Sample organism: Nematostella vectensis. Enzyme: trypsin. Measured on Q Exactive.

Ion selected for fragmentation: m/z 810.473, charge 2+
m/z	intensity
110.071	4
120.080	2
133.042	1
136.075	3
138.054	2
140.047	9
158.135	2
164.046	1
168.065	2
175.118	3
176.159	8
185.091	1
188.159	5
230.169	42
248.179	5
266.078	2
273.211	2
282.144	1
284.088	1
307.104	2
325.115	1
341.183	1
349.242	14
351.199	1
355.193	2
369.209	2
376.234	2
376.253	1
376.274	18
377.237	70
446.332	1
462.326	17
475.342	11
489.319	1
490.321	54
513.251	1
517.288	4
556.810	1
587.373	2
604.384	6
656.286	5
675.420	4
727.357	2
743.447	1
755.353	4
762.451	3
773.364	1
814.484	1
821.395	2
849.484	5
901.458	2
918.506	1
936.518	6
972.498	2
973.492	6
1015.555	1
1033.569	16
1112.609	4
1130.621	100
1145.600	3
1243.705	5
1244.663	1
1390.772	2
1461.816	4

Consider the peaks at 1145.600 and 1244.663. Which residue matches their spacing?
Observed 99.063, residue mass 99.068, matched to valine (V).

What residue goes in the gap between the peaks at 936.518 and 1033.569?
Gap 97.051: proline (P), residue mass 97.053.

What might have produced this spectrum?
(tmt)-FIPPSSSAEVK(tmt)
Probability: 99%

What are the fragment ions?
[(1130.621, "y9"), (377.237, "b1"), (490.321, "b2"), (230.169, "cleaved tag"), (376.274, "y1"), (462.326, "a2"), (1033.569, "y8"), (349.242, "a1"), (475.342, "y2"), (604.384, "y3"), (936.518, "y7"), (849.484, "y6"), (1243.705, "y10"), (675.420, "y4"), (1112.609, "y9-H2O"), (517.288, "y8(2+)"), (762.451, "y5"), (1145.600, "b9"), (587.373, "b3"), (120.080, "imm F"), (556.810, "y9-H2O(2+)"), (1015.555, "y8-H2O"), (282.144, "int PPS"), (185.091, "int PS"), (1244.663, "b10"), (918.506, "y7-H2O")]

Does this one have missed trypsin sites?
No site was missed.